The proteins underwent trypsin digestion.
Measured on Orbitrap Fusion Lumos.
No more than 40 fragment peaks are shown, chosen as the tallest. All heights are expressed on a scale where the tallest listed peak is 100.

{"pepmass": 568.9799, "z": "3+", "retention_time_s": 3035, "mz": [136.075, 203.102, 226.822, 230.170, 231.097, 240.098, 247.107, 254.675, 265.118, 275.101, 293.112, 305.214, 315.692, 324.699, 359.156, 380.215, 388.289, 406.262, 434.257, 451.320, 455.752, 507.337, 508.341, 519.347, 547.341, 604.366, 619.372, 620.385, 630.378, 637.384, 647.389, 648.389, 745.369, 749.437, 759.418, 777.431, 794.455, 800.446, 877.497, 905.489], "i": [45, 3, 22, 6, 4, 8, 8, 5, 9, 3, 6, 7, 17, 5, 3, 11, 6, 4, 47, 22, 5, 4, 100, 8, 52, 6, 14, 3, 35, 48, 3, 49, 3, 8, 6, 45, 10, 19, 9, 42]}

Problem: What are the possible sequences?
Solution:
1. (+304.21)-EITEQYEGK(+304.21) (confidence 0.99)

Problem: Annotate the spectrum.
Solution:
ion	m/z
y1	451.320
y2	508.341
y2^2	254.675
y3	637.384
y4	800.446
b1	434.257
b2	547.341
b3	648.389
b4	777.431
b5	905.489
y3-18	619.372
y5-18^2	455.752
b3-18	630.378
b4-18	759.418
a1	406.262
a2	519.347
a4	749.437
a5	877.497
int TE-28	203.102
int TE	231.097
int YE-28	265.118
int YE-18	275.101
int YE	293.112
int TEQ	359.156
Imm-Y	136.075
cleaved tag	305.214

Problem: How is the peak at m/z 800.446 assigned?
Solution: m/z 800.446 represents y4, namely the last 4 residues (YEGK), charge 1+.

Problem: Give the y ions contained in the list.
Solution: y1, y2, y3 and y4.